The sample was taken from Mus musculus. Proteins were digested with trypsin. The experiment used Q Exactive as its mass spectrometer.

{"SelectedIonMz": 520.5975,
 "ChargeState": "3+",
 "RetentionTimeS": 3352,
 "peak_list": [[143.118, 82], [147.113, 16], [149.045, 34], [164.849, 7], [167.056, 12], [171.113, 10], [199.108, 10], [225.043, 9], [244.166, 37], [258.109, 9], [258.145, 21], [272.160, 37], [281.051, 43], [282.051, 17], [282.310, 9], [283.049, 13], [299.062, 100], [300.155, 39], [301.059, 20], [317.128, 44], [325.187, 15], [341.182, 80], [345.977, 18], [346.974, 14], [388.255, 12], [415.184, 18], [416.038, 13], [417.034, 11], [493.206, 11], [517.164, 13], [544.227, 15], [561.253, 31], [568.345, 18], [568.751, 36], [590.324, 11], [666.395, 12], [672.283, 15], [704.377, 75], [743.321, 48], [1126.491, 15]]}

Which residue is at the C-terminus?
Residue: lysine (K).

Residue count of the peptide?
The peptide has 13 residues.

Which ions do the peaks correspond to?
[(147.11, "y1+ +K"), (388.26, "y3+ +LQ"), (704.38, "y6+ +GMQ"), (171.11, "b1+ +[Carbamidomethyl]-I"), (300.16, "b2+ +E"), (415.18, "b3+ +D"), (544.23, "b4+ +E"), (672.28, "b5+ +Q"), (743.32, "b6+ +A"), (258.15, "y2-NH3+"), (143.12, "a1+"), (272.16, "a2+"), (317.13, "internal GMQ")]

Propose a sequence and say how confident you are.
[Carbamidomethyl]-IEDEQALGMQLQK (85%); else another sequence or form (15%)

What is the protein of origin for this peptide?
Myosin-4 (Myh4, Q5SX39), residues 1098 to 1110; number of other genes with the same peptide: 1.